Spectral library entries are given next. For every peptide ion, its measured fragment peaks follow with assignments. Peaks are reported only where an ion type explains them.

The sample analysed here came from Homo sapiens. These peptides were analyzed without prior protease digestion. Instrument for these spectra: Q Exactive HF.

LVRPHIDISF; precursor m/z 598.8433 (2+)
86.097	999	imm(L/I)
110.071	130	imm(H)
112.087	35	imm(R-NH3)
120.081	293	imm(F)
166.086	233	y1
173.128	83	int(IS-CO)
185.165	94	a2
201.123	161	int(IS)
229.118	62	int(ID)
253.119	185	y2
302.190	140	b5 2+
316.149	41	int(DIS)
341.261	31	a3
369.260	152	b3
416.245	886	b7 2+
463.227	57	int(PHID)
466.311	38	b4
603.374	306	b5
688.458	49	a6
716.454	75	b6
831.487	336	b7
Confidence: 99%

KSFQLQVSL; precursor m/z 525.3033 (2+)
84.045	147	imm(Q-NH3)
84.081	234	imm(K-NH3)
86.097	999	imm(L/I)
101.071	160	imm(Q)
120.081	360	imm(F)
132.102	221	y1
159.112	72	int(VS-CO)
187.107	97	int(VS)
199.110	35	b2-NH3
201.122	48	y2-H2O
219.133	152	y2
242.149	48	int(QL)
491.262	45	b4
604.345	50	b5
732.400	49	b6
Confidence: 99%